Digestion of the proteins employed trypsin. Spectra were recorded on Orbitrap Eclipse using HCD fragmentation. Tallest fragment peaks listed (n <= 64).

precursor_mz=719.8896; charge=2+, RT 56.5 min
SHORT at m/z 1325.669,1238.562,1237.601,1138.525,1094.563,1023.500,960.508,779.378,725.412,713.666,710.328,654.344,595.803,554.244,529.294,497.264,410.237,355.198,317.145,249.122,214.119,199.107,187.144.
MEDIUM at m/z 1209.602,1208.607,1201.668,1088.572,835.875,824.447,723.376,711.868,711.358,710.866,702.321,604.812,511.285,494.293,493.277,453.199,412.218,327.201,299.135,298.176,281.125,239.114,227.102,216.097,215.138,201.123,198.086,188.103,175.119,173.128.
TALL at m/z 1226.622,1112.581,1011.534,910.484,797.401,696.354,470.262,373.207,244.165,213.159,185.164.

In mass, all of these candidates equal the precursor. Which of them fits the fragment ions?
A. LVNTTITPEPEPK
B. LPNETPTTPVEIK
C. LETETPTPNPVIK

Choose A, LVNTTITPEPEPK. A count of matched b and y ions gives 12 for A, 2 for B and 1 for C.

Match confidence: 99%
Fragment annotation:
* 696.35 = y6+
* 797.40 = y7+
* 185.16 = a2+
* 910.48 = y8+
* 1011.53 = y9+
* 1226.62 = y11+
* 470.26 = y4+
* 213.16 = b2+
* 244.17 = y2+
* 1112.58 = y10+
* 373.21 = y3+
* 216.10 = internal NT
* 511.29 = b5-H2O+
* 327.20 = b3+
* 227.10 = internal PE
* 299.14 = internal NTT-H2O
* 453.20 = internal PEPE
* 1209.60 = y11-NH3+
* 188.10 = internal NT-CO
* 604.81 = y11-H2O++
* 215.14 = internal TI
* 198.09 = internal NT-H2O
* 1208.61 = y11-H2O+
* 529.29 = b5+
* 199.11 = internal TP
* 355.20 = y3-H2O+
* 410.24 = b4-H2O+
* 187.14 = internal TI-CO
* 214.12 = internal VN
* 654.34 = y12-H2O++
* 497.26 = y9-H2O++
* 317.15 = internal NTT
* 1094.56 = y10-H2O+
* 725.41 = b7-H2O+